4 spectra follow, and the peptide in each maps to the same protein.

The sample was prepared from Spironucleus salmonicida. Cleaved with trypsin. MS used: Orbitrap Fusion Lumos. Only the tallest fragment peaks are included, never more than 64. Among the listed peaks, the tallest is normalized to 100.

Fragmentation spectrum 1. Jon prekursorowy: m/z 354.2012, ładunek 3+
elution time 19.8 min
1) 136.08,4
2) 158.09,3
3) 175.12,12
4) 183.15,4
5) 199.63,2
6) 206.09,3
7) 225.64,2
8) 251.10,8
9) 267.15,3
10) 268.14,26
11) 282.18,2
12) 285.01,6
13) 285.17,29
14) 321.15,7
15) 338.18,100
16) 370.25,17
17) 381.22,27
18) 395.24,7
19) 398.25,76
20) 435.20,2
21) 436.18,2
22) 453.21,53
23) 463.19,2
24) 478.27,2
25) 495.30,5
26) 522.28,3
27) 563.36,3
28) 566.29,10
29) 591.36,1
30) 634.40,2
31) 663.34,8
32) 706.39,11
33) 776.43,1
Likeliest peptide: QRIPIDYR
Match confidence: confident, 99%
Annotated peaks: 136.08 immonium Y | 158.09 y1-NH3 | 175.12 y1 | 199.63 b3++ | 267.15 b2-H2O | 268.14 b2-NH3 | 285.17 b2 | 321.15 y2-NH3 | 338.18 y2 | 370.25 a3 | 381.22 b3-NH3 | 398.25 b3 | 435.20 y3-H2O | 436.18 y3-NH3 | 453.21 y3 | 478.27 b4-NH3 | 495.30 b4 | 566.29 y4 | 591.36 b5-NH3 | 663.34 y5 | 706.39 b6-NH3 | 776.43 y6

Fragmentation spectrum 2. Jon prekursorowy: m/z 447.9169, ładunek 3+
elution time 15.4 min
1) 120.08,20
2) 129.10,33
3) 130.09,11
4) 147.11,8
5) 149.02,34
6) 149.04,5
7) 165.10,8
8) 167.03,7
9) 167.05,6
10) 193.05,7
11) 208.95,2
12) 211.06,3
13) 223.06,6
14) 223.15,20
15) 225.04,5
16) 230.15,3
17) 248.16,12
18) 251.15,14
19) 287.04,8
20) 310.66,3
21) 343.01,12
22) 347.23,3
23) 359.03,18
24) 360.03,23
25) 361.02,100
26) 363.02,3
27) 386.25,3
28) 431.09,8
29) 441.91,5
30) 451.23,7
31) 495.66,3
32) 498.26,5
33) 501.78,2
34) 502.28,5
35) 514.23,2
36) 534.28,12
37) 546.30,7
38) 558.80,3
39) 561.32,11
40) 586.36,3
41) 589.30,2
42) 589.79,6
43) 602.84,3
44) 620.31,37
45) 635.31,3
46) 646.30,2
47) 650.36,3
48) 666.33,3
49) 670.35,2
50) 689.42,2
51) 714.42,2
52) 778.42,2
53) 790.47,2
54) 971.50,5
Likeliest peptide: HIAETTKDVVTK
Match confidence: confident, 99%
Annotated peaks: 129.10 y1-H2O | 130.09 y1-NH3 | 147.11 y1 | 223.15 a2 | 230.15 y2-H2O | 248.16 y2 | 251.15 b2 | 347.23 y3 | 441.91 precursor-H2O+++ | 451.23 b4 | 498.26 b9++ | 501.78 y9-H2O++ | 546.30 y10++ | 561.32 y5 | 602.84 y11++ | 635.31 b6-H2O | 689.42 y6 | 790.47 y7

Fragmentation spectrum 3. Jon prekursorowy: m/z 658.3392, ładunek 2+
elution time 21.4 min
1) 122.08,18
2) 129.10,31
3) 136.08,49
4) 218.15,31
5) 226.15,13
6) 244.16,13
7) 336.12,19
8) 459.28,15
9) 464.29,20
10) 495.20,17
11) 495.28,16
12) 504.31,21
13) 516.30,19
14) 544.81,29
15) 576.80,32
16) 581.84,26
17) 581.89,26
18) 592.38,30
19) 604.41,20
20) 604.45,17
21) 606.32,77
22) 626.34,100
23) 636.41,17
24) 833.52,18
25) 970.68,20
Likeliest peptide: YGDM(+15.99)QLKFVAK
Match confidence: confident, 99%
Annotated peaks: 129.10 y1-H2O | 136.08 immonium Y | 218.15 y2 | 336.12 b3 | 464.29 y4 | 544.81 y10-CH4SO++ | 576.80 y10++ | 592.38 y5 | 626.34 precursor-CH4SO++ | 833.52 y7

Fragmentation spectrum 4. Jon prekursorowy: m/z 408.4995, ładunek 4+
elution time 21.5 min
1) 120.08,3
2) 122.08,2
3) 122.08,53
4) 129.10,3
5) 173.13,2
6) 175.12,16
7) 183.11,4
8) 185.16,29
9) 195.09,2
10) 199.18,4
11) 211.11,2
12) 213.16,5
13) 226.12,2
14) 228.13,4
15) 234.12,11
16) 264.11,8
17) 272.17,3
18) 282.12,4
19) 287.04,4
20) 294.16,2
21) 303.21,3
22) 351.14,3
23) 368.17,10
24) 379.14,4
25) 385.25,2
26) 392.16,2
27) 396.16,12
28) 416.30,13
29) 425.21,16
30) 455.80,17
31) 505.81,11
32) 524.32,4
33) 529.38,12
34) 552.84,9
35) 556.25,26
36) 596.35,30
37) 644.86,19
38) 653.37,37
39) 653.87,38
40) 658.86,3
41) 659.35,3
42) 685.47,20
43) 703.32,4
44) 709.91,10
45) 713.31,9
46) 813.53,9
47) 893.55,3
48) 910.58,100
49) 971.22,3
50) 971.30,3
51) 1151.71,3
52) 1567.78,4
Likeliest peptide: VILNSGHPQGVILKR
Match confidence: confident, 99%
Annotated peaks: 175.12 y1 | 185.16 a2 | 195.09 int GH | 213.16 b2 | 226.12 int PQ | 228.13 int LN | 264.11 int SGH-H2O | 282.12 int SGH | 303.21 y2 | 396.16 int NSGH | 416.30 y3 | 455.80 y8++ | 524.32 y9++ | 529.38 y4 | 552.84 y10++ | 596.35 y11++ | 644.86 y12-NH3++ | 653.37 y12++ | 653.87 y12++ 13C | 685.47 y6 | 709.91 y13++ | 813.53 y7 | 893.55 y8-NH3 | 910.58 y8

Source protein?
Flagella associated protein (SS50377_18902, V6LAX1).

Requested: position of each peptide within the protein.
VILNSGHPQGVILKR (189-203), QRIPIDYR (204-211), HIAETTKDVVTK (278-289), YGDMQLKFVAK (494-504).

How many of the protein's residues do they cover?
7% (46 of 649 residues).